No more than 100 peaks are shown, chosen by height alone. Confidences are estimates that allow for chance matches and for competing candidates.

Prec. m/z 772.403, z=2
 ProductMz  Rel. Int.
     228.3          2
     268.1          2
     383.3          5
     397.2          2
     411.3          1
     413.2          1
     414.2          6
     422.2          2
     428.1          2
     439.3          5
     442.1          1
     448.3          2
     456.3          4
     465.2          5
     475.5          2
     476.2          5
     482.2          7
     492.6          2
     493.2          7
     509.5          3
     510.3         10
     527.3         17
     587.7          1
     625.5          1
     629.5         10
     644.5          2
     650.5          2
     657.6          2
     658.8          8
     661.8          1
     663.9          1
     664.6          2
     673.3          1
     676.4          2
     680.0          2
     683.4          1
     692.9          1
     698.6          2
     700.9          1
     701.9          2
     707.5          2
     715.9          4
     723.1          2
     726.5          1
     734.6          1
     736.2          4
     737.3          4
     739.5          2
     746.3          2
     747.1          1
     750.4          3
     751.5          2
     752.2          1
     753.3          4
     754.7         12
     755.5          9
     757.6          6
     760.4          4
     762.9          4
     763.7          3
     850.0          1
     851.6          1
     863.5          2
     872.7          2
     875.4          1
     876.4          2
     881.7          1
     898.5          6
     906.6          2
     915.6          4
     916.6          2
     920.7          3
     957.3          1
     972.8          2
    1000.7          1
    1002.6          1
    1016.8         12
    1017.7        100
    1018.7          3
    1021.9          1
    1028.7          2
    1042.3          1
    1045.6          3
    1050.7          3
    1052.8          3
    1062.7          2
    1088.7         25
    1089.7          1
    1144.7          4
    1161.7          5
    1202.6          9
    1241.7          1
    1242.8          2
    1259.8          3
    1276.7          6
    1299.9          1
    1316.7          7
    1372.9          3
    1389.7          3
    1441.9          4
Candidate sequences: {"INNNAPYQFVDIK(+8)": 0.99}
PTMs: a heavy SILAC label on K13 | Calculated monoisotopic mass: 1542.7922 Da | Explained intensity: 57% | Bonds covered: 11 of 12 | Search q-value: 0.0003 | Protein match: UDP-N-acetylglucosamine 1-carboxyvinyltransferase 2 (murA2, P65456) | Location: 285-297 | Species: Staphylococcus aureus | Neutral mass: 1542.791 Da
Annotated peaks: 383.3 y3; 439.3 b4-NH3; 456.3 b4; 510.3 b5-NH3; 527.3 b5; 629.5 y5; 658.8 y11²⁺; 715.9 y12²⁺; 739.5 y6-H2O; 757.6 y6; 898.5 b8-NH3; 915.6 b8; 916.6 b8 isotope; 920.7 y7; 1017.7 y8; 1018.7 y8 isotope; 1045.6 b9-NH3; 1088.7 y9; 1089.7 y9 isotope; 1144.7 b10-NH3; 1161.7 b10; 1202.6 y10; 1276.7 b11; 1316.7 y11; 1372.9 b12-NH3; 1389.7 b12

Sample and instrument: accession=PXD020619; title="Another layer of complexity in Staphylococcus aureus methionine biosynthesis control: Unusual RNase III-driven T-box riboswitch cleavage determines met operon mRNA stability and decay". Species: Staphylococcus aureus subsp. aureus str. Newman. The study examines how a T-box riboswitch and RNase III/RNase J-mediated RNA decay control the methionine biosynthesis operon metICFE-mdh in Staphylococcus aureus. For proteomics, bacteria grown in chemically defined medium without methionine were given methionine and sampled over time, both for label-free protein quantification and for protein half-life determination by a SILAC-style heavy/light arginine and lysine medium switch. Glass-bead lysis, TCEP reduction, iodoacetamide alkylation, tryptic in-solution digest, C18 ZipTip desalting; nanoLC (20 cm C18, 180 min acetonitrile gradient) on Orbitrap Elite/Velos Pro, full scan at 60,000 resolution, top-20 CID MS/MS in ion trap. Peptides were produced with trypsin as the protease. The data were collected using CID fragmentation. Fragment m/z values are accurate only to about 0.5.